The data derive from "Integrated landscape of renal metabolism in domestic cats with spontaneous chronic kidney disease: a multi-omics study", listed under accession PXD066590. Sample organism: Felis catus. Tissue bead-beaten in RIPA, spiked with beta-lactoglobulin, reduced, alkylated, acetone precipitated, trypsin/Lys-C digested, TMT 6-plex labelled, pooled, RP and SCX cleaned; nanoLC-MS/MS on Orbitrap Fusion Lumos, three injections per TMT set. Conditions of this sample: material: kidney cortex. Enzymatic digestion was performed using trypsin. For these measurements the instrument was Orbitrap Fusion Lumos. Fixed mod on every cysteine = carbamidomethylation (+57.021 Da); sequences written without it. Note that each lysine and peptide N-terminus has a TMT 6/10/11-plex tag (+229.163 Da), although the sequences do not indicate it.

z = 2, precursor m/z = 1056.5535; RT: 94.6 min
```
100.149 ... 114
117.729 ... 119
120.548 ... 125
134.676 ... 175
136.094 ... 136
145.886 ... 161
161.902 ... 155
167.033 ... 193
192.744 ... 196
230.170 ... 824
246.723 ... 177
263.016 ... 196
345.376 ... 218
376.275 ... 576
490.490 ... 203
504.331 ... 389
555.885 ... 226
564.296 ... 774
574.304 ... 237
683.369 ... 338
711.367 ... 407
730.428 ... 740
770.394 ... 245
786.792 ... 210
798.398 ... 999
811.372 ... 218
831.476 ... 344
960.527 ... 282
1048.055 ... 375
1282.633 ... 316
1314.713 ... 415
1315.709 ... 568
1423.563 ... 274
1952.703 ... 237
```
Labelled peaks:
  376.275 y1 +K
  504.331 y2 +Q
  730.428 y4 +PE
  831.476 y5 +T
  960.527 y6 +E
  1314.713 y10
  564.296 b3 +GYN
  711.367 b4 +F
  798.398 b5 +S
  683.369 a4
  230.170 whole tag
  1315.709 y10 isotope
Ranking:
1. GYNFSPASVETPEQK (prob. 99%)
Modifications: only the fixed ones; Formula: C89[13C]8H148N20[15N]2O30; Monoisotopic mass: 2111.0941 Da; Mass error: -0.8 ppm; Bond coverage: 8 of 14; Source protein: Glutathione hydrolase (GGT1, A0ABI7Z0N0); Species: Felis catus; Order not shown by the fragments: G1-N3, P6-V9, P12-E13